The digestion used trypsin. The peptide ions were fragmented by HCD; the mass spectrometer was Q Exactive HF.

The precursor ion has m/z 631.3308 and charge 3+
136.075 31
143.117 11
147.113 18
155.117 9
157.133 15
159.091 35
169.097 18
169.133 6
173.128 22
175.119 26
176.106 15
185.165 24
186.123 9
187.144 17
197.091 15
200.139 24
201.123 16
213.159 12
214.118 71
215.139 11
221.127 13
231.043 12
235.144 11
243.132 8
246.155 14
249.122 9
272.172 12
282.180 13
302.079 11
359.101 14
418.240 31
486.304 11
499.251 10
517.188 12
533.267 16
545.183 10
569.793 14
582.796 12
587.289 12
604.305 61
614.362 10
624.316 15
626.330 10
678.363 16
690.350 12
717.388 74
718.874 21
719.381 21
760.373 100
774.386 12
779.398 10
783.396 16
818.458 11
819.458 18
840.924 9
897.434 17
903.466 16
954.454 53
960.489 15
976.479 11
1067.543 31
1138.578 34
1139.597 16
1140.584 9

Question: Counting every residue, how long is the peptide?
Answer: The peptide is 20 residues long.

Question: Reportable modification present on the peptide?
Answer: No, nothing to report.

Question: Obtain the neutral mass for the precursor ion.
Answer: Neutral mass: 1890.971 Da; formula: (m/z − 1.00728) × 3.

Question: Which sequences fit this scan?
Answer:
#1 VNIEGGAIALGHPLGASGCR | 99%

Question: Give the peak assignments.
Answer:
m/z 175.12: y1
m/z 186.12: a2
m/z 197.09: b2-NH3
m/z 214.12: b2
m/z 569.79: y12^2
m/z 626.33: y13^2
m/z 718.87: y16^2
m/z 719.38: y16^2 13C
m/z 760.37: y8
m/z 774.39: y17-H2O^2
m/z 783.40: y17^2
m/z 897.43: y9
m/z 954.45: y10
m/z 1067.54: y11
m/z 1138.58: y12

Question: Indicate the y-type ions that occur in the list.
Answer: y1, y8, y9, y10, y11, y12, y13, y16 and y17.

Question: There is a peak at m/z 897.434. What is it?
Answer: At m/z 897.434 the ion is y9, which denotes the last 9 residues (HPLGASGCR), charge 1+.

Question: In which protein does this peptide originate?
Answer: Acetyl-CoA acetyltransferase, cytosolic (ACAT2, Q9BWD1), residues 342 to 361.